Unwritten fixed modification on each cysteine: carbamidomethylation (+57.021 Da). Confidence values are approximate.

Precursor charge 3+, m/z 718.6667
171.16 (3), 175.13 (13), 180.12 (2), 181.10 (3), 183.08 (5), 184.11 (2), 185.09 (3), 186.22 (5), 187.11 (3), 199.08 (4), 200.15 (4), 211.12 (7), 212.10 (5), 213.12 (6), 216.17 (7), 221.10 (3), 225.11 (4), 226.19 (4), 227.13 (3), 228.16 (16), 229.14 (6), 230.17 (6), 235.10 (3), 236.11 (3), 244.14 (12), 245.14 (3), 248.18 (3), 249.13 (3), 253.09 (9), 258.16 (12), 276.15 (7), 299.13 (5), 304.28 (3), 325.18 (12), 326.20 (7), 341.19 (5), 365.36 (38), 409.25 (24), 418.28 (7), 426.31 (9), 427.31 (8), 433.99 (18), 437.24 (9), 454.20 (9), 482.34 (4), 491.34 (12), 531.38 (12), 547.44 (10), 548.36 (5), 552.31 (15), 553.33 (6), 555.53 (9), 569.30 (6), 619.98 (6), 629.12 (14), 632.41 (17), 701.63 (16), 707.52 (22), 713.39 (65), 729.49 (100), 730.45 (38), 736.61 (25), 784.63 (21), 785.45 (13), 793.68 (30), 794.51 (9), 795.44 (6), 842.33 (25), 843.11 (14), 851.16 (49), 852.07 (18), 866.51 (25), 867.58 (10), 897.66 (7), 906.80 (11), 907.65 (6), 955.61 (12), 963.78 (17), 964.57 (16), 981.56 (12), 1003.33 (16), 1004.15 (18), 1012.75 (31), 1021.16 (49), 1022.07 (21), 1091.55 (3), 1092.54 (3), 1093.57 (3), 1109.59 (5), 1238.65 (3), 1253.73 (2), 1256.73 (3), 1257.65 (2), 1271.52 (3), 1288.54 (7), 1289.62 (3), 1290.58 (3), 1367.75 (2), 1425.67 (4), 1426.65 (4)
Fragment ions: no assignments
Proposed peptide: unidentified

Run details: The sample originates from Homo sapiens. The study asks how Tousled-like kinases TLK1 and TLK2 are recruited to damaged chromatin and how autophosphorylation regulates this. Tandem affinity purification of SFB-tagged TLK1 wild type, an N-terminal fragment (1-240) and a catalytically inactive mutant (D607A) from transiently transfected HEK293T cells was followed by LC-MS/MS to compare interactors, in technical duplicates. Sample details: strain: HEK293T; material: cells; treatment: tandem affinity purification with SFB-TLK1 bait; extract: streptavidin and S-protein affinity purified complexes. The proteins were cleaved with trypsin. The instrument in this experiment was Orbitrap Fusion Lumos. Fragment masses are of low resolution, good to about 0.5 m/z.